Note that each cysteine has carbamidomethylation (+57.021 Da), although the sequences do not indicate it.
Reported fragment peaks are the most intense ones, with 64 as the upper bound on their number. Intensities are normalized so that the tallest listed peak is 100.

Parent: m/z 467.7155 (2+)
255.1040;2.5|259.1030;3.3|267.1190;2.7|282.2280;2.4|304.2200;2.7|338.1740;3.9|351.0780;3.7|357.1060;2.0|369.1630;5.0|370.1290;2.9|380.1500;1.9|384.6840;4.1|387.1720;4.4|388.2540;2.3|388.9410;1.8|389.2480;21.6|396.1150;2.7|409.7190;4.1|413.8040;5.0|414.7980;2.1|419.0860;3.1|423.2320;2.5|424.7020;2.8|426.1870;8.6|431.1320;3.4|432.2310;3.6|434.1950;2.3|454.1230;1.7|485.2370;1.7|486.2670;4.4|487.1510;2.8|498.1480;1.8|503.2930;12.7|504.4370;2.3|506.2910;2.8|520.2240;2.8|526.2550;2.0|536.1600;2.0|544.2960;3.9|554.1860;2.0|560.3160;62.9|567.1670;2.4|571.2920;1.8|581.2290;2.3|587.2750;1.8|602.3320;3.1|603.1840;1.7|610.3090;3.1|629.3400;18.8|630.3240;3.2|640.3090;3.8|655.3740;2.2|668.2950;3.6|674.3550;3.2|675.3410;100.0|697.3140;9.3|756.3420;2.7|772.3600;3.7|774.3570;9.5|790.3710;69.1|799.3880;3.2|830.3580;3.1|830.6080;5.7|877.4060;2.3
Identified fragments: 389.2480 [y3], 503.2930 [y4], 560.3160 [y5], 675.3410 [y6], 338.1740 [y6^2+], 790.3710 [y7], 877.4060 [y8], 486.2670 [y4-NH3], 772.3600 [y7-H2O], 387.1720 [y7-NH3^2+], 357.1060 [b4-H2O]
Peptide candidates: {"GSDN(+0.98)GNTIR": "99%"}
Monoisotopic mass: 933.4152 Da | Protein's organism: Flavobacterium johnsoniae

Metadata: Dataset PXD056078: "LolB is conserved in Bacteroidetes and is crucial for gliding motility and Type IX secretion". The sample was sourced from Flavobacterium johnsoniae. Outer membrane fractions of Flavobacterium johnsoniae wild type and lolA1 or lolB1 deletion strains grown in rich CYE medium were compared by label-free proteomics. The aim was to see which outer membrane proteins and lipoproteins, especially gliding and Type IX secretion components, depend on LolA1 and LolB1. The peptides come from proteins digested with trypsin. The instrument was timsTOF Pro.